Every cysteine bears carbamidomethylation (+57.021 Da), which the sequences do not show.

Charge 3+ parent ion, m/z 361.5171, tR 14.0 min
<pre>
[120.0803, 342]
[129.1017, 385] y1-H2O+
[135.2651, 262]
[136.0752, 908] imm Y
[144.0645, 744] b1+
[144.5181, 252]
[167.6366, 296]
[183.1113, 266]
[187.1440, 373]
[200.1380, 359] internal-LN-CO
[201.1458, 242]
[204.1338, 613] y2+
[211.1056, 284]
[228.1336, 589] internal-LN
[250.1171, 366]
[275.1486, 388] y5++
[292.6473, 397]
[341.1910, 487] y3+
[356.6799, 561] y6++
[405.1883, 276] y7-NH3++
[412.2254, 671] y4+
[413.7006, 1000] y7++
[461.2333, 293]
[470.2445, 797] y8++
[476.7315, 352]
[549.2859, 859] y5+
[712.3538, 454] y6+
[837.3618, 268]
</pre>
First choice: [Acetyl]-TLNYHAHGK
Match probability: 99%
PTMs: acetylation on the N-terminus; Theoretical neutral mass: 1081.5305 Da; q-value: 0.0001; Protein's organism: Caenorhabditis elegans; Precursor neutral mass: 1081.529 Da; Order not shown by the fragments: G8-K9

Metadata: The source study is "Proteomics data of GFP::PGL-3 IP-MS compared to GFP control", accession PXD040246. Sample organism: Caenorhabditis elegans. Recorded for this sample: material: embryos; treatment: heat stress (26 °C); extract: GFP-Trap immunoprecipitation. The protease here was trypsin. The mass spectrometer used was Orbitrap Exploris 480, with HCD as the fragmentation method.